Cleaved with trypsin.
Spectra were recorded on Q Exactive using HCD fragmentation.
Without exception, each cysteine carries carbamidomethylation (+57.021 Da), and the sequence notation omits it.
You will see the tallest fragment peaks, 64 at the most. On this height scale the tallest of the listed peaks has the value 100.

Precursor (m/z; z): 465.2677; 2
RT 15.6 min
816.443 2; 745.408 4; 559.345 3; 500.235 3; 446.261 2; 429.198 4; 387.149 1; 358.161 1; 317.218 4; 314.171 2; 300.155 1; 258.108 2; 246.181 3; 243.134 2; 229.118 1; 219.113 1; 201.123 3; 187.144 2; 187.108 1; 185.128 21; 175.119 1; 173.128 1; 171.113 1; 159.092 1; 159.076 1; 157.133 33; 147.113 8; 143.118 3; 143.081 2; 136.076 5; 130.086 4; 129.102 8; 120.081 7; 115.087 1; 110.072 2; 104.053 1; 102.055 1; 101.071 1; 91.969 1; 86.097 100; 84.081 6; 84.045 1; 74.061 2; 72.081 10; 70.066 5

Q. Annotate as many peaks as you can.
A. 72.081 (imm(V)), 84.045 (imm(E-18)), 84.081 (imm(K-17)), 86.097 (imm(L/I)), 102.055 (imm(E)), 115.087 (internal AA-28), 129.102 (y1-18), 130.086 (y1-17), 143.081 (internal AA), 143.118 (internal AV-28), 147.113 (y1), 157.133 (a2), 171.113 (internal AV), 185.128 (b2), 201.123 (internal DI-28), 229.118 (internal DI), 243.134 (internal IE), 246.181 (y2), 258.108 (internal AAD), 300.155 (internal ADI), 314.171 (internal IEA), 317.218 (y3), 358.161 (internal DIE), 429.198 (internal ADIE), 446.261 (y4), 559.345 (y5), 745.408 (y7), 816.443 (y8)

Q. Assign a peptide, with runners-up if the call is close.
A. LAADIEAVK
Chance of being right: 0.99
Could also be: n/a

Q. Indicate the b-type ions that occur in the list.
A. b2.

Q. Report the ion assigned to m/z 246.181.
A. Identity of m/z 246.181: y2 - the last 2 residues (VK), charge 1+.

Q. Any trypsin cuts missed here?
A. Count: 0.